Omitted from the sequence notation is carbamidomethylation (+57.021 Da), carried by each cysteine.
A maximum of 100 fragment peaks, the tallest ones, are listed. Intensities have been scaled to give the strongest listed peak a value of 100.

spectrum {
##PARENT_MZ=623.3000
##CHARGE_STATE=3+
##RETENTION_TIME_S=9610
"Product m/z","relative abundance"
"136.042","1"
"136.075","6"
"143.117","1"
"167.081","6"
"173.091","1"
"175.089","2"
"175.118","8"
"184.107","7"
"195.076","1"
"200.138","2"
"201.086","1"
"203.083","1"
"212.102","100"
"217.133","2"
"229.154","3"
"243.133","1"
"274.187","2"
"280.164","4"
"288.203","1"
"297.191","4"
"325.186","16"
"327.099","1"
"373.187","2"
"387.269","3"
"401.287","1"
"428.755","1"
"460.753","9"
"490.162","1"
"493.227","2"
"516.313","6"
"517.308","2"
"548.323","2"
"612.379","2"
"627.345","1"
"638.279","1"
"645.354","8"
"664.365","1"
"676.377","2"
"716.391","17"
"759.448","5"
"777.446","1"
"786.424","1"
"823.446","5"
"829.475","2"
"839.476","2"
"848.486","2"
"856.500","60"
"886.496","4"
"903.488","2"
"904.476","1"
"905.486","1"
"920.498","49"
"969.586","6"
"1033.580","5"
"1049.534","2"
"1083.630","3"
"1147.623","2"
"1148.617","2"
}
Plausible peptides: {"YSLEYYM(diox)GLAEELVR": 0.90}
Mods: dioxidation on M7 | Molecular formula: C84H126N18O28S | Monoisotopic mass: 1866.8710 Da | Measured neutral mass: 1866.878 Da | Order taken from the database: Y1-E4
Fragment ions: 175.118 -> y1, 274.187 -> y2, 387.269 -> y3, 516.313 -> y4, 645.354 -> y5, 716.391 -> y6, 829.475 -> y7, 886.496 -> y8, 1049.534 -> y9, 493.227 -> b4, 627.345 -> y5-H2O, 638.279 -> b5-H2O, 136.075 -> immonium Y

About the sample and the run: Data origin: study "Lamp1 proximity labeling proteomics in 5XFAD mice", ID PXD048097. organism=Mus musculus. Proximity labeling proteomics was used to identify the proteome of plaque-associated axonal spheroids in Alzheimer's disease model mice. Brain sections from 5XFAD mice were labeled using Lamp1 as the bait and compared with a control labeling reaction. Digest: trypsin. The mass spectrometer used was Q Exactive, with HCD as the fragmentation method.